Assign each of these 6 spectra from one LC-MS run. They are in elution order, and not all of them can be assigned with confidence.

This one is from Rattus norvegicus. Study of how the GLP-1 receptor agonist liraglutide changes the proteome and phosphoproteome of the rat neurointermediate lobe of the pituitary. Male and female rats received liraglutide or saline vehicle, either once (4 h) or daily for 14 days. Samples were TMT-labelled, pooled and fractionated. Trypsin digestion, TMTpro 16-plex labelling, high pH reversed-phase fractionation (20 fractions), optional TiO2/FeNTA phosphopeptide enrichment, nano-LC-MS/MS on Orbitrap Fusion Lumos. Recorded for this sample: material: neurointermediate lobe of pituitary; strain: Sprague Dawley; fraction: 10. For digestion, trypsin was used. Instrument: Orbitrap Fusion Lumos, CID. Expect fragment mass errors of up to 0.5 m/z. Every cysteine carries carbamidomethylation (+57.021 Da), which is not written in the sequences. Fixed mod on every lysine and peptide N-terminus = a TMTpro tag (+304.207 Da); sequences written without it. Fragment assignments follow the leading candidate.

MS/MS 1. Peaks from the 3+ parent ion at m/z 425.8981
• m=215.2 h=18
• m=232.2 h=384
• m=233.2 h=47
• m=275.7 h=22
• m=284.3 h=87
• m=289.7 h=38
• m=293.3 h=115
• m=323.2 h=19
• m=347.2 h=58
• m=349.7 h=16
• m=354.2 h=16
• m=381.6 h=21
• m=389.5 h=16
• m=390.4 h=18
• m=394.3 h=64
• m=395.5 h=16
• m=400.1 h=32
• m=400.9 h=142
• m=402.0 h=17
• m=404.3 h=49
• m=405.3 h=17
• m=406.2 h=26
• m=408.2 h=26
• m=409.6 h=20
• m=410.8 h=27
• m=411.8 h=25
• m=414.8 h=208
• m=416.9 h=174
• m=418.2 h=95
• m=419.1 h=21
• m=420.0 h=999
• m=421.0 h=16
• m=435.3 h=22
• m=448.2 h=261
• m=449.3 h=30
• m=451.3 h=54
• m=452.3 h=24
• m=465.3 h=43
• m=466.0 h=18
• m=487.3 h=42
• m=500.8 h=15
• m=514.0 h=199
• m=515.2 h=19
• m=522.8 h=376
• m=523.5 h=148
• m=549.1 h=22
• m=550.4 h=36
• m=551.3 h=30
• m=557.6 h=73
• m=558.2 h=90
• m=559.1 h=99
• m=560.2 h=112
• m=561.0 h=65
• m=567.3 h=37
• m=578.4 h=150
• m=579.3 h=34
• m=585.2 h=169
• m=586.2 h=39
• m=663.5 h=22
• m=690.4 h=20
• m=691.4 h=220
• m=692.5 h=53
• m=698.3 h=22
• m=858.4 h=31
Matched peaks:
- 232.2: y2 +GR
- 347.2: y3 +N(deam)
- 448.2: y4 +T
- 585.2: y5 +H
- 293.3: y5^2
- 698.3: y6 +I
- 858.4: y7 +C
- 578.4: b2 +IC
- 691.4: b3 +I
- 414.8: b4^2 +H
- 465.3: b5^2 +T
- 522.8: b6^2 +N(deam)
- 567.3: y5-H2O
- 284.3: y5-H2O^2
- 514.0: b6-H2O^2
- 663.5: a3
- 420.0: p-H2O^3
- 449.3: y4+i
- 579.3: b2+i
- 586.2: y5+i
- 692.5: b3+i
Peptide call: ICIHTN(deam)GR [secure]
Chemical formula: C47[13C]7H91N15[15N]2O16S
Calculated monoisotopic mass: 1274.6726 Da
Mass error: -0.1 ppm
Intensity explained: 65%
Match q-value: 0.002
Residues the ladder does not order: G7-R8

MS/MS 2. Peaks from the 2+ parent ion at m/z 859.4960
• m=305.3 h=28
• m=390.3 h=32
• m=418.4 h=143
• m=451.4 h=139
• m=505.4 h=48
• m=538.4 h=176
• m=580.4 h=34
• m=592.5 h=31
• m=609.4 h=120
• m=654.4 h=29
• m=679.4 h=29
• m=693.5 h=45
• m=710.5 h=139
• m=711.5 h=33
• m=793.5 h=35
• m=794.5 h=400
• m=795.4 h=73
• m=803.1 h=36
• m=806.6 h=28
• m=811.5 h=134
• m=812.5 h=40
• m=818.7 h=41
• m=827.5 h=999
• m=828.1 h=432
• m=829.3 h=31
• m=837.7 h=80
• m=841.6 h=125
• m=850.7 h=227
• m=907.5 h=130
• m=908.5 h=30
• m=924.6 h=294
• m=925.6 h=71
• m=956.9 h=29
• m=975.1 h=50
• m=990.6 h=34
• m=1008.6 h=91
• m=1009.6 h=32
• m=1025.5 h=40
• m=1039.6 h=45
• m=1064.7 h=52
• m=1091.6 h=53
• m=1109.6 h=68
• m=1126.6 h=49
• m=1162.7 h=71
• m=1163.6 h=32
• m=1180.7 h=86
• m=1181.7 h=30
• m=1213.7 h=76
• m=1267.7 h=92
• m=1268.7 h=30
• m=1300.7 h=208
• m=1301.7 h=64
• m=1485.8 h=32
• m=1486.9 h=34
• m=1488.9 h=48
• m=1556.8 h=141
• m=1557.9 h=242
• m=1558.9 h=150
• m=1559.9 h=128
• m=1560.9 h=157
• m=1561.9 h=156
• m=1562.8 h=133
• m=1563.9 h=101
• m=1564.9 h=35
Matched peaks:
- 451.4: y1 +K
- 538.4: y2 +S
- 609.4: y3 +A
- 710.5: y4 +T
- 811.5: y5 +T
- 924.6: y6 +L
- 1039.6: y7 +D
- 1126.6: y8 +S
- 1213.7: y9 +S
- 1300.7: y10 +S
- 418.4: b1 +L
- 505.4: b2 +S
- 679.4: b4 +SS
- 794.5: b5 +D
- 907.5: b6 +L
- 1008.6: b7 +T
- 1180.7: b9 +TA
- 1267.7: b10 +S
- 693.5: y4-NH3
- 793.5: y5-H2O
- 990.6: b7-H2O
- 1091.6: b8-H2O
- 1162.7: b9-H2O
- 390.3: a1
- 850.7: p-H2O^2
- 711.5: y4+i
- 795.4: b5+i
- 812.5: y5+i
- 908.5: b6+i
- 925.6: y6+i
- 1009.6: b7+i
- 1163.6: b9-H2O+i
- 1181.7: b9+i
- 1268.7: b10+i
- 1301.7: y10+i
Peptide call: LSSSDLTTASK [secure]
Chemical formula: C61[13C]14H130N14[15N]4O26
Calculated monoisotopic mass: 1716.9755 Da
Mass error: +1.1 ppm
Intensity explained: 49%
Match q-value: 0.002
Residues the ladder does not order: none

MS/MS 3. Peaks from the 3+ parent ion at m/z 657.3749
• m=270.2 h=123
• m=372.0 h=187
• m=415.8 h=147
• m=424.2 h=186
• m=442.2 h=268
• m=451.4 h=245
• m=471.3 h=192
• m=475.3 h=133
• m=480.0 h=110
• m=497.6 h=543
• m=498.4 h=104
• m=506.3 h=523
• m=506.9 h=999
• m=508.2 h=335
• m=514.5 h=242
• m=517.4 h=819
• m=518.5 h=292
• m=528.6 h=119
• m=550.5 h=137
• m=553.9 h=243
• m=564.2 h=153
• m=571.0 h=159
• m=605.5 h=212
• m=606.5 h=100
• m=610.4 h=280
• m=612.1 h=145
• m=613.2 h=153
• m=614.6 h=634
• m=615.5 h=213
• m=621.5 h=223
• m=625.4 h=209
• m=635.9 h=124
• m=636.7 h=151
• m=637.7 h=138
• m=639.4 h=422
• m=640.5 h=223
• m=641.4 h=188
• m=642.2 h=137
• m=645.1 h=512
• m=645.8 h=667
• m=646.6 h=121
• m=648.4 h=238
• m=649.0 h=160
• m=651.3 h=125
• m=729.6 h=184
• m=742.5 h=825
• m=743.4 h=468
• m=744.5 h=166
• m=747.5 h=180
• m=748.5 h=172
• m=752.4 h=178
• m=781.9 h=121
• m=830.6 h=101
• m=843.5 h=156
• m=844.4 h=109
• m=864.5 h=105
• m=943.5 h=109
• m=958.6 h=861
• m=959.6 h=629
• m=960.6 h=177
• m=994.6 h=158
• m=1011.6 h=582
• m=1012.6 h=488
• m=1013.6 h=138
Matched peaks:
- 475.3: y4
- 742.5: y7 +PAV
- 372.0: y7^2
- 843.5: y8 +T
- 1011.6: y10 +PA
- 506.3: y10^2
- 517.4: b2 +LV
- 830.6: b5 +PDT
- 958.6: b6 +Q
- 614.6: b9^2 +PAT
- 651.3: p-H2O^3
- 518.5: b2+i
- 743.4: y7+i
- 844.4: y8+i
- 959.6: b6+i
Peptide call: LVPDTQPATPAVSNVR as its M+1 isotope [secure]
Chemical formula: C80[13C]7H146N22[15N]2O27
Calculated monoisotopic mass: 1968.0965 Da
Intensity explained: 37%
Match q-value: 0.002
Residues the ladder does not order: L1-V2, P3-T5, P7-A8, P10-V12, S13-R16

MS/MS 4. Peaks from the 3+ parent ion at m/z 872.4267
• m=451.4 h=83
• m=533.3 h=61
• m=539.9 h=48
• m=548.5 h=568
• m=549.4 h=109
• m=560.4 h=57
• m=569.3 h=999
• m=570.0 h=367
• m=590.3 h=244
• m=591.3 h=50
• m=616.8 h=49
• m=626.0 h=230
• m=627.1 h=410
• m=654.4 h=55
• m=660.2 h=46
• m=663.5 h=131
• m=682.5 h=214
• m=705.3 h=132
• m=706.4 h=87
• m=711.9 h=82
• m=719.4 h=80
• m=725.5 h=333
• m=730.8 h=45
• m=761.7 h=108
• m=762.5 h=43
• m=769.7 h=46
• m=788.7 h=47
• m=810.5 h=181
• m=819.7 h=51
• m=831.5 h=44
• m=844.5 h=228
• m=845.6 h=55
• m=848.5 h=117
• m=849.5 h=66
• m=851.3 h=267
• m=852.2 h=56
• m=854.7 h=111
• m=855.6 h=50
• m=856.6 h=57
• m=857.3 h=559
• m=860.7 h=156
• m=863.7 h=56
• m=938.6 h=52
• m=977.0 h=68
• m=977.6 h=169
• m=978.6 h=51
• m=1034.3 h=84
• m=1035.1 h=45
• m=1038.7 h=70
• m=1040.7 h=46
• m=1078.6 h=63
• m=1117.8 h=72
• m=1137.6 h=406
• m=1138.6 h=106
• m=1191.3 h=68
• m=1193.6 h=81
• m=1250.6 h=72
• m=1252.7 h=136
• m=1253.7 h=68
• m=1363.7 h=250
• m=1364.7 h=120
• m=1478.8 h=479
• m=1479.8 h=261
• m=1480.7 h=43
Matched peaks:
- 451.4: y1 +K
- 548.5: y2 +P
- 663.5: y3 +D
- 810.5: y4 +F
- 1040.7: y6 +N(deam)D
- 1137.6: y7 +P
- 569.3: y7^2
- 1252.7: y8 +D
- 627.1: y8^2
- 711.9: y10^2 +GL
- 769.7: y11^2 +D
- 533.3: b2 +EV
- 719.4: b3 +W
- 848.5: b4 +E
- 977.6: b5 +E
- 1078.6: b6 +T
- 1193.6: b7 +D
- 1250.6: b8 +G
- 626.0: b8^2
- 1363.7: b9 +L
- 682.5: b9^2
- 1478.8: b10 +D
- 977.0: b14^2
- 1034.3: b15^2 +D
- 616.8: b8-H2O^2
- 549.4: y2+i
- 849.5: b4+i
- 978.6: b5+i
- 1138.6: y7+i
- 1253.7: y8+i
- 1364.7: b9+i
- 1479.8: b10+i
Peptide call: EVWEETDGLDPN(deam)DFDPK [probable]
Chemical formula: C104[13C]14H173N21[15N]4O41
Calculated monoisotopic mass: 2614.2572 Da
Mass error: +0.4 ppm
Intensity explained: 61%
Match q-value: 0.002
Source protein: Nucleobindin-2 (Nucb2, Q9JI85)
Residues the ladder does not order: E1-V2, N12-D13

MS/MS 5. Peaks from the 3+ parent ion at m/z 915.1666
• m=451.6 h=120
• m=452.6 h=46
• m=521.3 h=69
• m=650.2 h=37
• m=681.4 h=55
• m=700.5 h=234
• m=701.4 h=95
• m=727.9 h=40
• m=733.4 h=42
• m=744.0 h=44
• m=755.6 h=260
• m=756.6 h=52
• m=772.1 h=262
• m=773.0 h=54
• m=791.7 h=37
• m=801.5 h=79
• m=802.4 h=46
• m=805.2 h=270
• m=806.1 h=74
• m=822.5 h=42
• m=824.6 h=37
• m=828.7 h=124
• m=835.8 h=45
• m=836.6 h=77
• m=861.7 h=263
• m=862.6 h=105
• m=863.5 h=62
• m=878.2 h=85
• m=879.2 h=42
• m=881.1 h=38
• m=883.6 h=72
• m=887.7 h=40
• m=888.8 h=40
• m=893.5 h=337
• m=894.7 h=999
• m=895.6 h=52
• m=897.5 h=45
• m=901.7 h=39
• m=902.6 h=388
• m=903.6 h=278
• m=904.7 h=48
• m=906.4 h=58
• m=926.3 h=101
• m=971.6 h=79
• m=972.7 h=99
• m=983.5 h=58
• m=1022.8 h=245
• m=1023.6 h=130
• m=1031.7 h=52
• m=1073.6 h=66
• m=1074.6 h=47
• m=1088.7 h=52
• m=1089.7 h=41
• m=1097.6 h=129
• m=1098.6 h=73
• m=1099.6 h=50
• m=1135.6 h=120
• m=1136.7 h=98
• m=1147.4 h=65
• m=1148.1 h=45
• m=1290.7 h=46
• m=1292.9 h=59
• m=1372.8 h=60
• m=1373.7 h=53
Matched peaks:
- 451.6: y1 +K
- 902.6: y5
- 1088.7: y7 +SV
- 881.1: y13^2
- 521.3: b2 +ES
- 983.5: b6
- 1097.6: b7 +N
- 772.1: b11^2
- 828.7: b12^2 +I
- 452.6: y1+i
- 903.6: y5+i
- 1089.7: y7+i
- 1098.6: b7+i
Peptide call: ESSPDYNPYQGISVPLQLK [favoured]

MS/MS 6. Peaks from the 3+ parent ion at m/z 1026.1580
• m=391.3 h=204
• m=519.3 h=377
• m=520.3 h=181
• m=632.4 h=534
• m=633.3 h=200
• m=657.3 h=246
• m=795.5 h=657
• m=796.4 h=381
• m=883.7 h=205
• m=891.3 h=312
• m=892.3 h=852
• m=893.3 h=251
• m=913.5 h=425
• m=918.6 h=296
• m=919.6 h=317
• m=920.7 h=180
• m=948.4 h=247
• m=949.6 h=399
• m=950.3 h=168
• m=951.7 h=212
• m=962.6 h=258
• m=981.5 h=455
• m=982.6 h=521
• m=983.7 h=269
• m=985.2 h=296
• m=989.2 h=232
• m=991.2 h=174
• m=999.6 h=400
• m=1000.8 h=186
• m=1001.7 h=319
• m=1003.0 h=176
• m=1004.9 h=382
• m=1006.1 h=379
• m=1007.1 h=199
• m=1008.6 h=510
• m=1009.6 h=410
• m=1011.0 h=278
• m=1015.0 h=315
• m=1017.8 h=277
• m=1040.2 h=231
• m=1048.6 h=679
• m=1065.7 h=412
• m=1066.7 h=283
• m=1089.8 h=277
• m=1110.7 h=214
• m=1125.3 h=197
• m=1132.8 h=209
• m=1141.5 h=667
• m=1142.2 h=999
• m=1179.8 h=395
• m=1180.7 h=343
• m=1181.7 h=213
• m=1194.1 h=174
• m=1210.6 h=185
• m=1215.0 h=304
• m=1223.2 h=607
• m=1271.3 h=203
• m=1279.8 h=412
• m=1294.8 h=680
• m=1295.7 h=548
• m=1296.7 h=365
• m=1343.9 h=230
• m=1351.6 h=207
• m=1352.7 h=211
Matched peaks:
- 391.3: y3 +DTR
- 519.3: y4 +Q
- 632.4: y5 +L
- 795.5: y6 +Y
- 981.5: y7 +W
- 1351.6: y10 +NQQ
- 891.3: y13^2 +PM(ox)W
- 1006.1: y15^2 +ND
- 919.6: b6
- 1141.5: b16^2
- 1223.2: b17^2 +Y
- 1279.8: b18^2 +L
- 1343.9: b19^2 +Q
- 1132.8: b16-H2O^2
- 1048.6: b15^2 or b7-H2O
- 633.3: y5+i
- 796.4: y6+i
- 1352.7: y10+i
Peptide call: DSALN(deam)LFNDPM(ox)WNQQWYLQDTR [outside chance] / DSALNLFN(deam)DPM(ox)WNQQWYLQDTR [outside chance] / DSALNLFNDPM(ox)WNQQ(deam)WYLQDTR [outside chance] / DSALNLFNDPM(ox)WN(deam)QQWYLQDTR [outside chance]
The peaks do not settle the modification site.
Source protein: Neuroendocrine convertase 1 (Pcsk1, P28840)